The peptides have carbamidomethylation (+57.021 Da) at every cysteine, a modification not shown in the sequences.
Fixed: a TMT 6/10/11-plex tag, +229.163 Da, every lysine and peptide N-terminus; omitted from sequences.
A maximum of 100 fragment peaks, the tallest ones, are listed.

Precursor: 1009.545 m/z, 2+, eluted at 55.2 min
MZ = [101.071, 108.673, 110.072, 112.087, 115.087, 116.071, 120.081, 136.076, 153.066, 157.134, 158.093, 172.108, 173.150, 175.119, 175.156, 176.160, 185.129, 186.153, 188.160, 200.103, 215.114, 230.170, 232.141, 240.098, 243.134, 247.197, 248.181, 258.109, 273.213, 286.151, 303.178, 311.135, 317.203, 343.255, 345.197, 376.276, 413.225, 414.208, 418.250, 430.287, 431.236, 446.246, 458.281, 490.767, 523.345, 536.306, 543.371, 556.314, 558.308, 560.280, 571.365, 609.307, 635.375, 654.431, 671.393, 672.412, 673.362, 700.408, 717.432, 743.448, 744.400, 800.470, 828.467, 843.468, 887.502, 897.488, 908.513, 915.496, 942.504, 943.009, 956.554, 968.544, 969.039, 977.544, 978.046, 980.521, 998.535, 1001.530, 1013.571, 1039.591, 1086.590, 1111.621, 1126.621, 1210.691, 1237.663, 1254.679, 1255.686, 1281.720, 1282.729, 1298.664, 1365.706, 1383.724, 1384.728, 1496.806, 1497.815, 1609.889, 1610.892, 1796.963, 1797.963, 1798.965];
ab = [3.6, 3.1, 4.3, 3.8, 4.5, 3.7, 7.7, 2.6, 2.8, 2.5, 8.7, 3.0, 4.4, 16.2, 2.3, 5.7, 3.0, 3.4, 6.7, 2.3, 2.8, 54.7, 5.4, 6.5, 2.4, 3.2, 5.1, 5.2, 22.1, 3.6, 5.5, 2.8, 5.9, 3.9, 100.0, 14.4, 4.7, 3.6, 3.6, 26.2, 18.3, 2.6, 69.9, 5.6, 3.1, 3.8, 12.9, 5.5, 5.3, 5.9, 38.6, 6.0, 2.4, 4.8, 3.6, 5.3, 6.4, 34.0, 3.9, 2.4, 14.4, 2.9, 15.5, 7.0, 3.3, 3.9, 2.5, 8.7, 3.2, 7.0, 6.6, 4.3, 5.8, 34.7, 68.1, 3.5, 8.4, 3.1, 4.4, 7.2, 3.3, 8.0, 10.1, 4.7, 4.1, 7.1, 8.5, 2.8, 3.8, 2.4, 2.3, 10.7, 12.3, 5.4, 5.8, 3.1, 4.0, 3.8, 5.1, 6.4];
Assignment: DLIEQSM(+15.99)LVALEQAGR (confidence 99%)
Modifications: oxidation on M7; Chemical formula: C83[13C]4H149N22[15N]O29S; Protein: OTU domain-containing protein 7B (Otud7b, B2RUR8); Protein positions: 154-169; Species: Mus musculus
Assigned peaks: imm(Q) at 101.071; imm(R-NH3) at 112.087; int AL-CO at 157.134; y1-NH3 at 158.093; int QA-CO at 172.108; y1 at 175.119; int AL at 185.129; int QA at 200.103; y2-NH3 at 215.114; intact tag at 230.170; y2 at 232.141; int EQ-H2O at 240.098; int IE at 243.134; int EQ at 258.109; y3-NH3 at 286.151; y3 at 303.178; a1 at 317.203; b1 at 345.197; y4-H2O at 413.225; y4-NH3 at 414.208; a2 at 430.287; y4 at 431.236; b2 at 458.281; a3 at 543.371; y5 at 560.280; b3 at 571.365; a4 at 672.412; y6 at 673.362; b4 at 700.408; y7 at 744.400; a5 at 800.470; b5 at 828.467; y8 at 843.468; a6 at 887.502; b6-H2O at 897.488; b6 at 915.496; y9 at 956.554; parent-CH4SO++ at 977.544; parent-CH4SO++ isotope at 978.046; b7-CH4SO at 998.535; y10-CH4SO at 1039.591; b8-CH4SO at 1111.621; y11-CH4SO at 1126.621; b9-CH4SO at 1210.691; y12-CH4SO at 1254.679; y12-CH4SO isotope at 1255.686; b10-CH4SO at 1281.720; b10-CH4SO isotope at 1282.729; y13-CH4SO at 1383.724; y13-CH4SO isotope at 1384.728; y14-CH4SO at 1496.806; y14-CH4SO isotope at 1497.815; y15-CH4SO at 1609.889; y15-CH4SO isotope at 1610.892

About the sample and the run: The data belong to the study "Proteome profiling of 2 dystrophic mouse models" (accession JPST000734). Derived from Mus musculus. Protein digestion was performed with trypsin. The measurements used Q Exactive as the mass spectrometer and HCD for fragmentation.